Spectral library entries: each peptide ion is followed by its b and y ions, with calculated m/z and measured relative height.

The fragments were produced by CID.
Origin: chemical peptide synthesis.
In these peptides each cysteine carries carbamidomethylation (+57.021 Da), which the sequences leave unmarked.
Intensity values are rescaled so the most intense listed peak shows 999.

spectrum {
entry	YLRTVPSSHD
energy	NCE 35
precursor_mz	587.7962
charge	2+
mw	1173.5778
Peak m/z	INTENSITY	Annotation
271.104	280	y2
271.614	40	y5²⁺
277.155	20	b2
358.136	130	y3
365.716	20	b6²⁺
409.232	60	b7²⁺
433.256	90	b3
445.168	60	y4
449.723	50	y8²⁺
452.748	30	b8²⁺
506.265	100	y9²⁺
521.277	869	b9²⁺
534.303	120	b4
542.221	769	y5
633.372	909	b5
641.289	50	y6
730.425	110	b6
742.337	90	y7
817.457	290	b7
898.438	60	y8
904.489	999	b8
1041.548	20	b9
}

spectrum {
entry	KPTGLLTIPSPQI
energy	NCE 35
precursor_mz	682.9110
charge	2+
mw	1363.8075
Peak m/z	INTENSITY	Annotation
226.155	60	b2
357.213	340	y3
412.766	10	b8²⁺
444.245	40	y4
497.308	60	b5
504.808	10	b10²⁺
541.298	639	y5
553.334	30	b11²⁺
610.392	100	b6
617.364	340	b12²⁺
654.382	150	y6
711.440	120	b7
755.430	30	y7
824.524	999	b8
868.514	60	y8
921.577	40	b9
1008.609	350	b10
1105.662	20	b11
1139.667	10	y11
}

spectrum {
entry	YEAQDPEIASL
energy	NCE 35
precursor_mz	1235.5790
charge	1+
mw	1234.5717
Peak m/z	INTENSITY	Annotation
364.150	20	b3
532.298	10	y5
607.236	90	b5
629.350	519	y6
744.377	70	y7
833.331	170	b7
872.436	40	y8
943.473	130	y9
946.415	999	b8
1017.452	929	b9
1104.484	450	b10
}

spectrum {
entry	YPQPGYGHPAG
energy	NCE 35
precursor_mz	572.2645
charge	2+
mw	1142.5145
Peak m/z	INTENSITY	Annotation
244.129	300	y3
261.123	60	b2
329.651	50	y7²⁺
378.177	10	y8²⁺
381.188	20	y4
389.182	200	b3
438.210	200	y5
442.206	70	y9²⁺
450.704	80	b8²⁺
486.235	30	b4
490.733	330	y10²⁺
499.230	50	b9²⁺
534.749	490	b10²⁺
543.256	20	b5
601.273	30	y6
658.294	100	y7
706.320	40	b6
755.347	999	y8
763.341	20	b7
883.406	60	y9
900.400	519	b8
}

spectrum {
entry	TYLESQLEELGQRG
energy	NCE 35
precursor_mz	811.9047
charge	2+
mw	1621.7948
Peak m/z	INTENSITY	Annotation
232.140	20	y2
265.118	90	b2
360.199	110	y3
378.202	70	b3
394.698	20	y7²⁺
417.220	649	y4
507.245	130	b4
530.305	490	y5
558.786	40	y10²⁺
594.277	40	b5
623.307	60	y11²⁺
659.347	500	y6
679.849	619	y12²⁺
722.336	180	b6
761.381	40	y13²⁺
774.389	999	b13²⁺
788.390	500	y7
835.420	200	b7
901.474	410	y8
964.462	250	b8
1029.532	170	y9
1093.505	300	b9
1116.564	500	y10
1206.589	430	b10
1245.607	280	y11
1263.610	90	b11
1358.691	110	y12
1391.669	90	b12
}

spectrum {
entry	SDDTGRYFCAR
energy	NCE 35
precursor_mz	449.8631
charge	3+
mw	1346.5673
Peak m/z	INTENSITY	Annotation
175.119	48	y1
203.066	119	b2
246.156	12	y2
318.093	48	b3
406.187	48	y3
419.141	24	b4
465.224	214	y7²⁺
471.701	24	b8²⁺
515.748	131	y8²⁺
553.255	12	y4
573.261	999	y9²⁺
630.775	83	y10²⁺
632.263	24	b6
}

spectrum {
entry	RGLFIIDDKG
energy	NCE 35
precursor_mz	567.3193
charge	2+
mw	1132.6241
Peak m/z	INTENSITY	Annotation
204.134	80	y2
319.161	320	y3
327.214	20	b3
434.188	100	y4
474.282	80	b4
529.803	30	b9²⁺
547.272	70	y5
587.366	320	b5
660.356	10	y6
700.450	569	b6
807.425	10	y7
815.477	999	b7
930.504	609	b8
}

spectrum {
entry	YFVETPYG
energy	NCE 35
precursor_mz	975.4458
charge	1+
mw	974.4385
Peak m/z	INTENSITY	Annotation
311.139	90	b2
336.155	280	y3
410.207	70	b3
437.203	210	y4
539.250	50	b4
566.246	80	y5
640.298	999	b5
665.314	210	y6
737.350	70	b6
812.383	50	y7
900.414	230	b7
}

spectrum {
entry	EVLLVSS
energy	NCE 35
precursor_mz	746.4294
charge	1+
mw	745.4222
Peak m/z	INTENSITY	Annotation
229.118	10	b2
342.202	120	b3
405.234	40	y4
455.286	330	b4
518.318	50	y5
554.355	999	b5
641.387	350	b6
}

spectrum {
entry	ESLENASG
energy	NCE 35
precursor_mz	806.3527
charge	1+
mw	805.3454
Peak m/z	INTENSITY	Annotation
330.166	45	b3
348.151	45	y4
459.209	119	b4
477.194	89	y5
573.251	209	b5
590.278	104	y6
644.289	999	b6
677.310	30	y7
731.321	567	b7
}